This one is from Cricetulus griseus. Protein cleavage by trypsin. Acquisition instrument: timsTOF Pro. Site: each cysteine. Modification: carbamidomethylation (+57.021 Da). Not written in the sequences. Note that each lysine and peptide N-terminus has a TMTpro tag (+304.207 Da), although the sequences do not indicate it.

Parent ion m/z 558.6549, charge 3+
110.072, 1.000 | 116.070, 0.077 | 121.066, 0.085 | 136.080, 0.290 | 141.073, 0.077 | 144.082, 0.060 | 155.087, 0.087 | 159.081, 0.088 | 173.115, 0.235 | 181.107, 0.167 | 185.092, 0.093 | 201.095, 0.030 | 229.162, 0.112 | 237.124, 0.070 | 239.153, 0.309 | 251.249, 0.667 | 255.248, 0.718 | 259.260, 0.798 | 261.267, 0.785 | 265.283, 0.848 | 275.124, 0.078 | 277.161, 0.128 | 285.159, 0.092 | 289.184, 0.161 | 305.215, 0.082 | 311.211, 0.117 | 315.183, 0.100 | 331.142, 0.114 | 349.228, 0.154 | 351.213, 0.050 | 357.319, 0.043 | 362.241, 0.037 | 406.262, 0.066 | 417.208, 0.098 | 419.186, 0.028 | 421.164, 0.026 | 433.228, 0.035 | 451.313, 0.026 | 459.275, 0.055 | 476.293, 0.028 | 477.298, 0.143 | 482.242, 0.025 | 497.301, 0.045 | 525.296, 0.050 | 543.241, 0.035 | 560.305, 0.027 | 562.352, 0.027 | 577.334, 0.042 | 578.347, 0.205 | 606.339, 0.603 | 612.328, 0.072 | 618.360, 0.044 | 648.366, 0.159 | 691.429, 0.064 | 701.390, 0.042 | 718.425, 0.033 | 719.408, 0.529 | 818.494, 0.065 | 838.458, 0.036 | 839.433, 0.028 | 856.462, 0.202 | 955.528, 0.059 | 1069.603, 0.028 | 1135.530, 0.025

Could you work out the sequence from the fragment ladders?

The neutral mass of the precursor (m/z 558.6549, 3+) is 1672.943 Da.

Take water plus a proton (19.018) as the start and read the y series from the C-terminus:
y(n) 577.334: +558.316 = a stretch of undetermined residues
y(n) 648.366: +71.032 = A
y(n) 719.408: +71.042 = A
y(n) 856.462: +137.054 = H
y(n) 955.528: +99.066 = V
Mass difference, last y ion to MH+: 718.42 = a stretch of undetermined residues

b series, N-terminal residue first, counted from a proton (1.007):
b1 406.262: +405.255 = T with the terminal +304.21
b2 477.298: +71.036 = A
b3 606.339: +129.041 = E
b5 818.494: +212.155 = a gap, perhaps L/I + V

From b 606.339, y 955.528 and the neutral mass: 113.09 = L/I

Together the steps give TAELVHAA{558.316}, with each open stretch written as its mass. Read L as L or I.

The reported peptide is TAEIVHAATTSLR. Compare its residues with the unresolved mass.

558.316 Da is TTSLR, whose residues add up to 558.313.
Its calculated mass is 1672.943 Da, and the precursor gives 1672.943.

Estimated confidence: almost certain, 99%
Fragment ions: y5 at 577.334, y6 at 648.366, y7 at 719.408, y8 at 856.462, y9 at 955.528, b1 at 406.262, b2 at 477.298, b3 at 606.339, b5 at 818.494, y5-NH3 at 560.305, y7-H2O at 701.390, y8-H2O at 838.458, y8-NH3 at 839.433, a3 at 578.347, immonium H at 110.072, tag ion at 305.215